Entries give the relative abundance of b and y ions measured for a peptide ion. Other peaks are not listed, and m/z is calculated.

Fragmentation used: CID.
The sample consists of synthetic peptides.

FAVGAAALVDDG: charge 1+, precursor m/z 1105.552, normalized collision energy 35
517.277	9 (b6)
518.246	2 (y5)
588.314	23 (b7)
589.283	5 (y6)
660.320	4 (y7)
701.398	73 (b8)
731.357	3 (y8)
788.378	8 (y9)
800.466	100 (b9)
887.447	12 (y10)
915.493	32 (b10)
1030.520	65 (b11)

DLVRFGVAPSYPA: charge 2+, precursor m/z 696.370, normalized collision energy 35
350.171	5 (y3)
478.272	1 (b9^2+)
484.288	6 (b4)
534.256	80 (y5)
582.314	7 (y11^2+)
603.319	30 (b11^2+)
605.293	40 (y6)
631.356	4 (b5)
638.856	4 (y12^2+)
651.846	27 (b12^2+)
688.378	7 (b6)
761.383	3 (y8)
787.446	42 (b7)
858.483	100 (b8)
908.451	7 (y9)
955.536	2 (b9)
1042.568	7 (b10)
1064.552	5 (y10)
1205.631	87 (b11)

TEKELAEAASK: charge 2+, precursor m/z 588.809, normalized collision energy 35
231.098	5 (b2)
234.145	6 (y2)
305.182	5 (y3)
359.193	5 (b3)
376.219	23 (y4)
436.722	1 (b8^2+)
472.240	1 (b9^2+)
473.764	100 (y9^2+)
488.235	26 (b4)
505.262	11 (y5)
538.285	5 (y10^2+)
576.299	32 (y6)
601.319	10 (b5)
672.356	6 (b6)
689.383	48 (y7)
801.399	7 (b7)
818.425	63 (y8)
872.436	2 (b8)
943.473	7 (b9)
946.520	26 (y9)
1030.505	5 (b10)

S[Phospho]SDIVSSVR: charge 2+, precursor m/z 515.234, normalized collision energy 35
175.119	9 (y1)
255.038	7 (b2)
274.187	10 (y2)
330.706	4 (y6^2+)
361.219	19 (y3)
370.065	14 (b3)
388.219	1 (y7^2+)
431.735	7 (y8^2+)
448.251	100 (y4)
483.149	41 (b4)
547.320	97 (y5)
582.217	56 (b5)
660.404	30 (y6)
669.249	5 (b6)
756.281	31 (b7)
775.431	4 (y7)
855.350	7 (b8)

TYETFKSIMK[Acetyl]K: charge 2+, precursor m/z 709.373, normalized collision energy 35
265.118	22 (b2)
317.218	26 (y2)
388.739	2 (y6^2+)
394.161	15 (b3)
448.259	30 (y3)
462.273	4 (y7^2+)
495.209	12 (b4)
512.797	26 (y8^2+)
551.268	1 (b9^2+)
561.343	21 (y4)
577.318	71 (y9^2+)
636.321	3 (b10^2+)
642.277	10 (b5)
648.375	100 (y5)
658.850	32 (y10^2+)
770.372	5 (b6)
776.470	70 (y6)
857.404	12 (b7)
923.538	61 (y7)
970.488	13 (b8)
1024.586	84 (y8)
1101.529	22 (b9)
1153.629	65 (y9)
1271.634	30 (b10)

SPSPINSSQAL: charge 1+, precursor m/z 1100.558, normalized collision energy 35
369.177	1 (b4)
418.230	2 (y4)
482.261	13 (b5)
505.262	2 (y5)
596.304	26 (b6)
619.305	13 (y6)
683.336	13 (b7)
732.389	5 (y7)
770.368	8 (b8)
829.441	100 (y8)
898.427	52 (b9)
916.473	58 (y9)
969.464	78 (b10)
1013.526	6 (y10)

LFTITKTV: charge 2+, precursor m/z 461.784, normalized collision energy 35
219.134	13 (y2)
261.160	43 (b2)
331.708	3 (y6^2+)
347.229	6 (y3)
362.207	13 (b3)
403.245	11 (b7^2+)
405.242	1 (y7^2+)
448.277	15 (y4)
475.292	3 (b4)
561.361	14 (y5)
576.339	4 (b5)
662.408	100 (y6)
704.434	15 (b6)
805.482	18 (b7)
809.477	3 (y7)

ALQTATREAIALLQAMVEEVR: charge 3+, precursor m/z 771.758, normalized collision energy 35
274.187	10 (y2)
313.187	4 (b3)
371.714	2 (b7^2+)
381.694	3 (y6^2+)
403.230	15 (y3)
414.235	9 (b4)
417.213	1 (y7^2+)
436.235	1 (b8^2+)
471.754	8 (b9^2+)
481.242	5 (y8^2+)
485.272	5 (b5)
528.296	26 (b10^2+)
532.273	31 (y4)
537.784	4 (y9^2+)
563.814	26 (b11^2+)
586.320	100 (b6)
594.326	7 (y10^2+)
620.356	41 (b12^2+)
629.845	5 (y11^2+)
631.341	26 (y5)
676.898	27 (b13^2+)
686.387	9 (y12^2+)
721.905	12 (y13^2+)
740.928	33 (b14^2+)
742.421	23 (b7)
762.381	29 (y6)
776.446	17 (b15^2+)
786.427	14 (y14^2+)
833.419	72 (y7)
841.967	15 (b16^2+)
864.477	19 (y15^2+)
871.463	3 (b8)
891.501	37 (b17^2+)
915.001	21 (y16^2+)
942.500	10 (b9)
950.520	7 (y17^2+)
956.022	21 (b18^2+)
961.477	20 (y8)
1001.044	5 (y18^2+)
1020.543	26 (b19^2+)
1055.584	9 (b10)
1065.073	2 (y19^2+)
1070.078	21 (b20^2+)
1074.561	6 (y9)
1121.615	2 (y20^2+)
1126.621	7 (b11)
1187.645	2 (y10)
1239.706	9 (b12)
1258.682	2 (y11)
1352.790	3 (b13)
1371.766	1 (y12)

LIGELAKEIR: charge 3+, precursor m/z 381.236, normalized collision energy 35
227.175	8 (b2)
288.203	2 (y2)
365.235	2 (y6^2+)
458.267	100 (y8^2+)
514.809	15 (y9^2+)

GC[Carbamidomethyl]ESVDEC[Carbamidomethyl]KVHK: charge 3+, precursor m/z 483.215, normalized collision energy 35
218.059	22 (b2)
256.171	5 (y4^2+)
336.187	2 (y5^2+)
347.102	6 (b3)
383.240	1 (y3)
400.708	6 (y6^2+)
434.134	1 (b4)
458.221	16 (y7^2+)
507.755	9 (y8^2+)
551.271	33 (y9^2+)
615.793	100 (y10^2+)
648.229	1 (b6)
651.266	4 (b11^2+)

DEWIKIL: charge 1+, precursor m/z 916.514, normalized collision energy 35
373.281	8 (y3)
431.156	40 (b3)
486.365	3 (y4)
544.240	41 (b4)
672.335	15 (b5)
785.419	100 (b6)
801.487	6 (y6)